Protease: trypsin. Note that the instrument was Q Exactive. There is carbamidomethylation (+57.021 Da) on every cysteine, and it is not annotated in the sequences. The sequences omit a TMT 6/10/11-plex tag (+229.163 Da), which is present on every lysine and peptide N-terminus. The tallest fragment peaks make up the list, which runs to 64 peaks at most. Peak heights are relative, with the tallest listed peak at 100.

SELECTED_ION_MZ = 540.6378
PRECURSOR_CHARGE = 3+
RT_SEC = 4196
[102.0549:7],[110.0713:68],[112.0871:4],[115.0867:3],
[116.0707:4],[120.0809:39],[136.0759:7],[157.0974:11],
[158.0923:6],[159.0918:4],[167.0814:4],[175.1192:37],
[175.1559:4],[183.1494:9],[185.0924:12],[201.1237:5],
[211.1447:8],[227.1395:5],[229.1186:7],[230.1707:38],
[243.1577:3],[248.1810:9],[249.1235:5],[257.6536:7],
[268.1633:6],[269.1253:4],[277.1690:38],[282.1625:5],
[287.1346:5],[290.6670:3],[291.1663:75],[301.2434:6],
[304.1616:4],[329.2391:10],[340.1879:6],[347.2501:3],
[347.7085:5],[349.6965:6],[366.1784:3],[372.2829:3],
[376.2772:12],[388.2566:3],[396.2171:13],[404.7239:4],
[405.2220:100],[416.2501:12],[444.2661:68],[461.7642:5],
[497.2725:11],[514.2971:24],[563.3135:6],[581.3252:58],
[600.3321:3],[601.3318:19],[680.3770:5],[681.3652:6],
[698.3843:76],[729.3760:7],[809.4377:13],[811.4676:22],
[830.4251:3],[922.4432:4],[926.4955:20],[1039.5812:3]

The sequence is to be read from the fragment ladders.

Neutral precursor mass: 1618.892 Da, from m/z 540.6378 at charge 3+.

y-ion series, C-terminus onward, starting at 19.018 (water plus a proton):
y1 175.1192: +156.1014 = R
y2 304.1616: +129.0424 = E
y4 514.2971: +210.1355 = a gap that could be L/I + P
y5 601.3318: +87.0347 = S
y6 698.3843: +97.0525 = P
y7 811.4676: +113.0833 = L/I
y8 926.4955: +115.0279 = D
y9 1039.5812: +113.0857 = L/I
Remainder from the last y ion to MH+: 580.32 = a stretch that the mass alone does not identify

b series (read from the N-terminus; start 1.007, a proton):
b1 329.2391: +328.2318 = V with the terminal +229.16
b2 444.2661: +115.0270 = perhaps D
b3 581.3252: +137.0591 = H
b5 809.4377: +228.1125 = a gap that could be D + L/I, or E + V, or M + P

Putting the steps together: V[115.0270 Da]HLDLPS[210.1355 Da]ER. This is not a full sequence. Leu and Ile weigh the same, so both are written L.

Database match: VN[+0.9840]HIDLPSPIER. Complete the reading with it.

The gap of 115.0270 is N[+0.9840], calculated 115.027.
The gap of 210.1355 is PI, calculated 210.137.
Whole peptide: calculated 1618.888 Da, measured 1618.892.

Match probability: 0.99
Fragment annotation: y1 at 175.1192 | y2 at 304.1616 | y4 at 514.2971 | y4^2 at 257.6536 | y5 at 601.3318 | y6 at 698.3843 | y6^2 at 349.6965 | y7 at 811.4676 | y8 at 926.4955 | y9 at 1039.5812 | b1 at 329.2391 | b2 at 444.2661 | b3 at 581.3252 | b3^2 at 291.1663 | b4^2 at 347.7085 | b5 at 809.4377 | b5^2 at 405.2220 | b6^2 at 461.7642 | y1-NH3 at 158.0923 | y2-NH3 at 287.1346 | y4-NH3 at 497.2725 | y6-H2O at 680.3770 | b3-H2O at 563.3135 | b3-H2O^2 at 282.1625 | b5-H2O^2 at 396.2171 | a1 at 301.2434 | internal PS-CO at 157.0974 | internal PS-H2O at 167.0814 | internal LP-CO at 183.1494 | internal PS at 185.0924 | internal ID-CO at 201.1237 | internal LP at 211.1447 | internal ID at 229.1186 | internal PIE at 340.1879 | internal N[+0.9840]HI at 366.1784 | imm E at 102.0549 | imm H at 110.0713 | imm R-NH3 at 112.0871 | intact tag at 230.1707